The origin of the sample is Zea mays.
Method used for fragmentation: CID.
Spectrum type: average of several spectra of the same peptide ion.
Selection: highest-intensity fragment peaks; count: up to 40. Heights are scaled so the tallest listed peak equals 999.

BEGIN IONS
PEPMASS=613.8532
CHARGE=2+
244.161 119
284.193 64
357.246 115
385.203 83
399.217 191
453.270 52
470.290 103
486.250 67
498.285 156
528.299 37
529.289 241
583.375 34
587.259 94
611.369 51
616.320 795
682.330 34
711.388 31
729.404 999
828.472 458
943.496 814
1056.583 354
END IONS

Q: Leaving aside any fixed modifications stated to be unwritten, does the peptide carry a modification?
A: No, nothing to report.

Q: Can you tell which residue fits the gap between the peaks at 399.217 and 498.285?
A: For a gap of 99.068, the match is valine (V), with residue mass 99.068.

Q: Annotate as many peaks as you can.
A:
m/z 244.16: y2+
m/z 284.19: b3+
m/z 357.25: y3+
m/z 399.22: b4+
m/z 470.29: a5+
m/z 498.29: b5+
m/z 529.29: y5+
m/z 583.38: a6+
m/z 611.37: b6+
m/z 616.32: y6+
m/z 711.39: y7-H2O+
m/z 729.40: y7+
m/z 828.47: y8+
m/z 943.50: y9+
m/z 1056.58: y10+

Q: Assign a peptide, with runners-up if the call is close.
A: GILDVLSGDLPK (0.99)

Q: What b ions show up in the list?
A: b3, b4, b5 and b6.

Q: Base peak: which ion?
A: Identity of m/z 729.404: y7+ - the last 7 residues (LSGDLPK), charge 1+.